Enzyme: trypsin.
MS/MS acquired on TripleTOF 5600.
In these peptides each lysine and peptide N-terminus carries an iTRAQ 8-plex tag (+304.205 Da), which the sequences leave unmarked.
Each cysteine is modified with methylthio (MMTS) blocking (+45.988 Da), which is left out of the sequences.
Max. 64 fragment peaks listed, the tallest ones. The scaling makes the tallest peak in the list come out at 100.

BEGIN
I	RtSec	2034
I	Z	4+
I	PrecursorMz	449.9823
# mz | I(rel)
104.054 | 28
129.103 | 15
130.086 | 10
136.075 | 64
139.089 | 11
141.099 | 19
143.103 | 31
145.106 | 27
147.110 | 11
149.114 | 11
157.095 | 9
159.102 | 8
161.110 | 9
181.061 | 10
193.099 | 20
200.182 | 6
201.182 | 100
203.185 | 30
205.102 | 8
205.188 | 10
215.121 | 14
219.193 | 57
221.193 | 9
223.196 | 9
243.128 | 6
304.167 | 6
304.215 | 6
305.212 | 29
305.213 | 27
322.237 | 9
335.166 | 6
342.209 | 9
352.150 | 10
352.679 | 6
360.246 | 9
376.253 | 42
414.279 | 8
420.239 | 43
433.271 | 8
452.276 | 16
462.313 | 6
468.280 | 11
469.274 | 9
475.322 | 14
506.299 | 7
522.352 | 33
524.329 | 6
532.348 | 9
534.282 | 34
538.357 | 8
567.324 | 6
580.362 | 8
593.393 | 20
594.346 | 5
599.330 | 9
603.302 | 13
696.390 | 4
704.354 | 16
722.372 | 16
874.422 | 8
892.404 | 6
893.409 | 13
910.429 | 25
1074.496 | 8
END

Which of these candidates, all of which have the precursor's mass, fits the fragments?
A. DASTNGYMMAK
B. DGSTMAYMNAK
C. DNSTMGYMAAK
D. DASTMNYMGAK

Choice C (DNSTMGYMAAK). The b and y ion matches total 2 for A, 2 for B, 6 for C and 2 for D.

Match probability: 0.99
Peak labels:
136.075 → immonium Y
420.239 → b1
534.282 → b2
522.352 → y2
104.054 → immonium M
305.213 → tag ion
910.429 → b6
593.393 → y3
722.372 → b4
704.354 → b4-H2O
893.409 → b6-NH3
603.302 → b3-H2O
892.404 → b6-H2O